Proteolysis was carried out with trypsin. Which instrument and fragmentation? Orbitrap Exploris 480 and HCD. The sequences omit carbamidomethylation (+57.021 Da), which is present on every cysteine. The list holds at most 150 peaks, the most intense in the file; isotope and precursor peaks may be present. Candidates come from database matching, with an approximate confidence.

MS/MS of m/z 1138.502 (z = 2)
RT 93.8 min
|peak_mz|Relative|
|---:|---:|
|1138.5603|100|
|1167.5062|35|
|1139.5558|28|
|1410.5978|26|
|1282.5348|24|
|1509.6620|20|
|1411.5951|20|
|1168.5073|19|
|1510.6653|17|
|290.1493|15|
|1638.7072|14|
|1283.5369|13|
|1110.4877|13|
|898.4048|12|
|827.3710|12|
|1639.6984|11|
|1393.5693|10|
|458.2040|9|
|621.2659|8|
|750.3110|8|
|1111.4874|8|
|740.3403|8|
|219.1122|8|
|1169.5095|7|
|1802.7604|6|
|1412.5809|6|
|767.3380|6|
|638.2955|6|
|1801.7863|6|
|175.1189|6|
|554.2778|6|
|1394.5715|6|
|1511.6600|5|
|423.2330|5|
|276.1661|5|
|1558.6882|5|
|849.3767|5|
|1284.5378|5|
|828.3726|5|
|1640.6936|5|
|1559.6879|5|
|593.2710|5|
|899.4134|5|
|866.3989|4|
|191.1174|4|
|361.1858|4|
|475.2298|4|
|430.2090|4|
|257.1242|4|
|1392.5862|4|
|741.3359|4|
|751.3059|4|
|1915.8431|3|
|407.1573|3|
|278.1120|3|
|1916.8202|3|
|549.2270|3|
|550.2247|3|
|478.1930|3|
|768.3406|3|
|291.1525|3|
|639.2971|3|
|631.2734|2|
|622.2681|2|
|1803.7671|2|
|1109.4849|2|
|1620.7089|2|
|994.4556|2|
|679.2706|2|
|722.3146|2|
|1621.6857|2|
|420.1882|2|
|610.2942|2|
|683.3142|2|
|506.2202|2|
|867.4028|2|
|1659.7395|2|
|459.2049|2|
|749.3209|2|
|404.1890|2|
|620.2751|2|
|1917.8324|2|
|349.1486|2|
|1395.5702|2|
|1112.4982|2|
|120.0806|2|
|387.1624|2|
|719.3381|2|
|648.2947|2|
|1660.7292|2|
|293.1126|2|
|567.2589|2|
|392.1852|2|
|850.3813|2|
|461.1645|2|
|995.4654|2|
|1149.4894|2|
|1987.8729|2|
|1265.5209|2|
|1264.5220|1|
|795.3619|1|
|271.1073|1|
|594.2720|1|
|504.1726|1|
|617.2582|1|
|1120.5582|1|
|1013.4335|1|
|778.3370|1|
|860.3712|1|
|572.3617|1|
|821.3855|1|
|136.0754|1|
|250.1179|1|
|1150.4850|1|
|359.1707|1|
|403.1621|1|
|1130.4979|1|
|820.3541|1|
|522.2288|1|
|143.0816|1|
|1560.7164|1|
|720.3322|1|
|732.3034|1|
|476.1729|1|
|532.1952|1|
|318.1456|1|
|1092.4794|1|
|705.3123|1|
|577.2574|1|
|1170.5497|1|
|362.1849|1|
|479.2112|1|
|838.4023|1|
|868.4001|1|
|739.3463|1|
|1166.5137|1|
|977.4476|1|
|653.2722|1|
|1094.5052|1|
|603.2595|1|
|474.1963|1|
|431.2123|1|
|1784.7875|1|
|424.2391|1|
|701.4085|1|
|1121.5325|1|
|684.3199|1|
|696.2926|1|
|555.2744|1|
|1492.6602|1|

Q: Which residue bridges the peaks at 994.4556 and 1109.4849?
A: The observed gap, 115.0293, agrees with the residue mass of aspartate (D), 115.0269.

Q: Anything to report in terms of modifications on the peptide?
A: None to report.

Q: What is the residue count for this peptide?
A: Residues: 21.

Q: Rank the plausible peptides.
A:
1) AFAANYEVQDGPDASGEMFTR (very high, 99%)

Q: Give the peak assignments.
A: y1 (175.1189), y2 (276.1661), y3 (423.2330), y4 (554.2778), y5 (683.3142), y6 (740.3403), y7 (827.3710), y8 (898.4048), y9 (1013.4335), y10 (1110.4877), y11 (1167.5062), y12 (1282.5348), y13 (1410.5978), y14 (1509.6620), y15 (1638.7072), y16 (1801.7863), b2 (219.1122), b3 (290.1493), b4 (361.1858), b5 (475.2298), b6 (638.2955), b7 (767.3380), b8 (866.3989), b9 (994.4556), b10 (1109.4849), b11 (1166.5137), y12-H2O (1264.5220), y12-NH3 (1265.5209), y13-H2O (1392.5862), y13-NH3 (1393.5693), y15-H2O (1620.7089), y15-NH3 (1621.6857), b5-NH3 (458.2040), b6-H2O (620.2751), b6-NH3 (621.2659), b7-H2O (749.3209), b7-NH3 (750.3110), b8-NH3 (849.3767), b9-NH3 (977.4476), b11-NH3 (1149.4894), a2 (191.1174), a6 (610.2942), int. AA (143.0816), int. NY-CO (250.1179), int. AAN (257.1242), int. NY (278.1120), int. YE (293.1126), int. ANY (349.1486), int. FAAN (404.1890), int. NYE (407.1573), int. AANY (420.1882), int. ANYE (478.1930), int. NYEV (506.2202), immonium F (120.0806), immonium Y (136.0754), b3 isotope (291.1525), y3 isotope (424.2391), b5-NH3 isotope (459.2049), b6-NH3 isotope (622.2681), b6 isotope (639.2971), y5 isotope (684.3199), b7 isotope (768.3406), y7 isotope (828.3726), b8-NH3 isotope (850.3813), b8 isotope (867.4028), b8 2nd isotope (868.4001), y8 isotope (899.4134), b9 isotope (995.4654), y10 isotope (1111.4874), y10 2nd isotope (1112.4982), b11-NH3 isotope (1150.4850), y11 isotope (1168.5073), y11 2nd isotope (1169.5095), y12 isotope (1283.5369), y12 2nd isotope (1284.5378), y13-NH3 isotope (1394.5715), y13-NH3 2nd isotope (1395.5702), y13 isotope (1411.5951), y14 isotope (1510.6653), y14 2nd isotope (1511.6600), y15 isotope (1639.6984), y15 2nd isotope (1640.6936)

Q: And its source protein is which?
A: Cytochrome c1 (petC, Q1MDK5, Rhizobium johnstonii), residues 106 to 126; it is shared, with other genes numbering 5.